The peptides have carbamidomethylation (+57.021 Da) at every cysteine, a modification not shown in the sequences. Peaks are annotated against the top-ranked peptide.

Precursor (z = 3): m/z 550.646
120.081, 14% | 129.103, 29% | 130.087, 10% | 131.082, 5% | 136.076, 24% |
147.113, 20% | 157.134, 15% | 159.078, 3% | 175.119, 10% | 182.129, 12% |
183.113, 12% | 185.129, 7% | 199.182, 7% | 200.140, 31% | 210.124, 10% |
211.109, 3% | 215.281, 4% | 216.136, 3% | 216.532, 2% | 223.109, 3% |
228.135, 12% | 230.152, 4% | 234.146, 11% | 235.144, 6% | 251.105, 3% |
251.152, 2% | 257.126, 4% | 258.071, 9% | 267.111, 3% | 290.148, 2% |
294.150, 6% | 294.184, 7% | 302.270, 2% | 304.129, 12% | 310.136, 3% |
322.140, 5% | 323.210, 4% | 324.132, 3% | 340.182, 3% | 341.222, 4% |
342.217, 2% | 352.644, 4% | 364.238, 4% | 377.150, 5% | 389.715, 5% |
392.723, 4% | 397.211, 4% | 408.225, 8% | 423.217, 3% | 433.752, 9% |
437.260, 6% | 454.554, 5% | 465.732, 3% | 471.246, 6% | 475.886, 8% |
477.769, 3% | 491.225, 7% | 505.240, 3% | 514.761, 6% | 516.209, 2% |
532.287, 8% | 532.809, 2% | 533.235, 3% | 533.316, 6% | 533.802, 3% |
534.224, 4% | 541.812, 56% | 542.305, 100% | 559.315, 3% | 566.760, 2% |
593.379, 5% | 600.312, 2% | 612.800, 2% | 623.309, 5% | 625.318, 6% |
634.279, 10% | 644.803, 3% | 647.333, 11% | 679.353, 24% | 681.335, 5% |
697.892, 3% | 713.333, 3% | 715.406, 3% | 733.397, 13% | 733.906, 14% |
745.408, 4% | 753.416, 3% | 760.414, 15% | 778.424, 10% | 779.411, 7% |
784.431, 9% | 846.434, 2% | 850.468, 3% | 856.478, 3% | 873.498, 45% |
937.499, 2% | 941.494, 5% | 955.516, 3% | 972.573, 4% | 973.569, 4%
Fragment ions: y1 +K (147.113); y2 +S (234.146); y3 +Y (397.211); y5 +EV (625.318); y6 +K (753.416); y7 2+ +I (433.752); y11 2+ (697.892); y12 2+ +A (733.397); b2 +AL (185.129); b7 (784.431); b7 2+ (392.723); y1-H2O (129.103); y1-NH3 (130.087); y2-H2O (216.136); a2 (157.134); Y immonium (136.076)
Assignment: ALAKREDIKEVYSK
Certainty: 0.99
Matched intensity: 20% | Cleavages seen: 8 of 13 | Protein match: 60S ribosomal protein L36 (Esi_0200_0017, D7FQH6) | Residues: 83-96 | Precursor neutral mass: 1648.916 Da
Further peaks fit a co-eluting peptide: QVLIRPCSK (2+, m/z 550.82): b2 (228.135); b3 (341.222); y4 (491.225); y5 (647.333); y6 (760.414); y7 (873.498); y8 (972.573)

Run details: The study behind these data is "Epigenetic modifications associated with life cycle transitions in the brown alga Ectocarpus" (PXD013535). organism=Ectocarpus siliculosus. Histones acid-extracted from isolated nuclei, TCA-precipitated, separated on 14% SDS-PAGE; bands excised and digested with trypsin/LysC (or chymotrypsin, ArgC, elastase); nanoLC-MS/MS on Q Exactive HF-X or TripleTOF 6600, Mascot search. Recorded for this sample: strain: Ec32; material: histones from isolated nuclei; extract: acid-extracted histones, SDS-PAGE gel band, protease digest. Proteolytic enzyme: trypsin. Run on Q Exactive HF-X, fragmented with HCD.